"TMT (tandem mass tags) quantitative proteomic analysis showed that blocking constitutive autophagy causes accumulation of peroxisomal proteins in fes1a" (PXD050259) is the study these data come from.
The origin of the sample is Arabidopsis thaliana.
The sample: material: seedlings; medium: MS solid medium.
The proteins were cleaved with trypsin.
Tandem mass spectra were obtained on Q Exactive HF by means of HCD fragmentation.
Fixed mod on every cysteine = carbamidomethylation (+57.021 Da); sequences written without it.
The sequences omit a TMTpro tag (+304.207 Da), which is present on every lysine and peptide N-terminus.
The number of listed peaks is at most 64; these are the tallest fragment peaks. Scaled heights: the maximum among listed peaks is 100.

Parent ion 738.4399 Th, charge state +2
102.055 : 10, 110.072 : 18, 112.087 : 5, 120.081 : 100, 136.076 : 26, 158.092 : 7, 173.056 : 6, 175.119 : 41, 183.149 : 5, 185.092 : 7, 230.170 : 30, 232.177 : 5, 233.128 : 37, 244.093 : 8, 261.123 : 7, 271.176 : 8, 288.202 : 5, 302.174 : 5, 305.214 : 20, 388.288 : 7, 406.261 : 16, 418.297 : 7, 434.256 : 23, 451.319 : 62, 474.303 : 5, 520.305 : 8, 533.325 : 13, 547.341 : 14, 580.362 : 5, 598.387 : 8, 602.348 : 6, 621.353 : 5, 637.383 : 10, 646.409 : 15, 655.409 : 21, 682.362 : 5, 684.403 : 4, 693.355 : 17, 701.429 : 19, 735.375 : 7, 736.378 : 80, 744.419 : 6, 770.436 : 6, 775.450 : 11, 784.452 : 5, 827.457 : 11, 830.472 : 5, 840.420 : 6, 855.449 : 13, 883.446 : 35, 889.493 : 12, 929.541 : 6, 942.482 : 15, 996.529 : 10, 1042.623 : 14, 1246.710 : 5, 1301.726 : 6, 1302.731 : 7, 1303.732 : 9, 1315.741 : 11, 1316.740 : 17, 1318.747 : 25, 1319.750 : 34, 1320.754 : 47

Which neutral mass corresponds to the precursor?
1474.865 Da, where the mass equals 2 times (m/z − 1.00728).

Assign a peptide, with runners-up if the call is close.
ELVENLSVLR
How sure: 0.99

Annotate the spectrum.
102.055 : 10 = imm E, 110.072 : 18 = ?, 112.087 : 5 = imm R-NH3, 120.081 : 100 = ?, 136.076 : 26 = ?, 158.092 : 7 = y1-NH3, 173.056 : 6 = ?, 175.119 : 41 = y1, 183.149 : 5 = ?, 185.092 : 7 = ?, 230.170 : 30 = ?, 232.177 : 5 = ?, 233.128 : 37 = ?, 244.093 : 8 = ?, 261.123 : 7 = ?, 271.176 : 8 = y2-NH3, 288.202 : 5 = y2, 302.174 : 5 = ?, 305.214 : 20 = tag ion, 388.288 : 7 = ?, 406.261 : 16 = a1, 418.297 : 7 = ?, 434.256 : 23 = b1, 451.319 : 62 = ?, 474.303 : 5 = y4, 520.305 : 8 = ?, 533.325 : 13 = ?, 547.341 : 14 = b2, 580.362 : 5 = ?, 598.387 : 8 = ?, 602.348 : 6 = ?, 621.353 : 5 = ?, 637.383 : 10 = ?, 646.409 : 15 = b3, 655.409 : 21 = ?, 682.362 : 5 = ?, 684.403 : 4 = y6-NH3, 693.355 : 17 = ?, 701.429 : 19 = y6, 735.375 : 7 = ?, 736.378 : 80 = ?, 744.419 : 6 = ?, 770.436 : 6 = ?, 775.450 : 11 = b4, 784.452 : 5 = ?, 827.457 : 11 = ?, 830.472 : 5 = y7, 840.420 : 6 = ?, 855.449 : 13 = ?, 883.446 : 35 = ?, 889.493 : 12 = b5, 929.541 : 6 = y8, 942.482 : 15 = ?, 996.529 : 10 = ?, 1042.623 : 14 = y9, 1246.710 : 5 = ?, 1301.726 : 6 = ?, 1302.731 : 7 = ?, 1303.732 : 9 = ?, 1315.741 : 11 = ?, 1316.740 : 17 = ?, 1318.747 : 25 = ?, 1319.750 : 34 = ?, 1320.754 : 47 = ?

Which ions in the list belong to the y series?
y1, y2, y4, y6, y7, y8 and y9.